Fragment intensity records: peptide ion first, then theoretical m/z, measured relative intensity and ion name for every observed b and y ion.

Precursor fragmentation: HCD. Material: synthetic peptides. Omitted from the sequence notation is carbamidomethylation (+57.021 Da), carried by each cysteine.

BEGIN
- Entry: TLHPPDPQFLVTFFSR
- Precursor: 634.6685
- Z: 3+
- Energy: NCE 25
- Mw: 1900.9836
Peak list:
175.119 0.012 = y1
215.139 0.005 = b2
262.151 0.038 = y2
278.648 0.006 = y4 2+
329.171 0.025 = y5 2+
352.198 0.084 = b3
378.706 0.035 = y6 2+
379.695 0.012 = b7 2+
409.219 0.172 = y3
443.725 0.128 = b8 2+
517.259 0.494 = b9 2+
556.288 0.347 = y4
573.801 0.385 = b10 2+
621.338 0.131 = y10 2+
623.335 0.156 = b11 2+
657.336 1.000 = y5
661.330 0.239 = b6
673.859 0.065 = b12 2+
756.404 0.785 = y6
775.904 0.066 = y13 2+
844.433 0.019 = y14 2+
869.488 0.286 = y7
886.442 0.315 = b8
1016.556 0.201 = y8
1033.510 0.288 = b9
1146.594 0.147 = b10
1245.663 0.028 = b11
END

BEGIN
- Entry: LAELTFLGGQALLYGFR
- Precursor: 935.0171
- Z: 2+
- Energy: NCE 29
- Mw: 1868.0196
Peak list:
175.119 0.233 = y1
185.128 0.222 = b2
314.171 0.406 = b3
379.209 0.159 = y3
427.255 0.076 = b4
528.303 0.146 = b5
542.272 0.190 = y4
655.356 0.183 = y5
675.371 0.209 = b6
768.440 0.099 = y6
839.477 0.141 = y7
845.477 0.078 = b8
902.498 0.130 = b9
967.536 0.071 = y8
1024.557 0.239 = y9
1081.579 1.000 = y10
1101.594 0.085 = b11
1194.663 0.478 = y11
1214.678 0.084 = b12
1341.731 0.311 = y12
1442.779 0.304 = y13
END

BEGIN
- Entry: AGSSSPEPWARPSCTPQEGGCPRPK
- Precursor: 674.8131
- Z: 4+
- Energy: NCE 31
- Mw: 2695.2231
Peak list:
129.066 0.227 = b2
147.113 0.013 = y1
216.098 0.215 = b3
244.166 0.063 = y2
249.163 0.020 = y4 2+
303.130 0.034 = b4
329.179 0.008 = y5 2+
357.689 0.014 = y6 2+
386.200 0.100 = y7 2+
390.162 0.080 = b5
400.267 0.006 = y3
450.721 0.049 = y8 2+
487.215 0.009 = b6
497.319 0.182 = y4
514.751 0.016 = y9 2+
563.277 0.440 = y10 2+
576.275 0.017 = y15 3+
599.954 0.010 = y16 3+
612.294 0.049 = b12 2+
613.801 0.041 = y11 2+
616.257 0.015 = b7
655.810 0.053 = b13 2+
657.350 0.047 = y5
661.981 0.019 = y17 3+
694.332 1.000 = y18 3+
713.310 0.014 = b8
714.372 0.079 = y6
737.346 0.116 = y19 3+
769.697 0.700 = y20 3+
771.393 0.332 = y7
785.859 0.056 = y14 2+
786.349 0.059 = b15 2+
798.707 0.248 = y21 3+
827.718 0.051 = y22 3+
856.729 0.015 = y23 3+
863.909 0.034 = y15 2+
875.736 0.020 = y24 3+
899.428 0.058 = y16 2+
900.436 0.227 = y8
992.467 0.056 = y17 2+
1028.494 0.044 = y9
1040.994 0.726 = y18 2+
1105.515 0.053 = y19 2+
1125.547 0.114 = y10
1154.042 0.074 = y20 2+
1310.612 0.012 = b13
END

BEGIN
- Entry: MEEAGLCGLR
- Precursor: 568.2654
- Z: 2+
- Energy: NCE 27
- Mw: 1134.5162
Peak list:
175.119 0.237 = y1
261.090 0.635 = b2
345.224 0.150 = y3
390.133 0.196 = b3
505.255 0.396 = y4
675.361 0.815 = y6
746.398 0.560 = y7
875.440 1.000 = y8
1004.483 0.284 = y9
END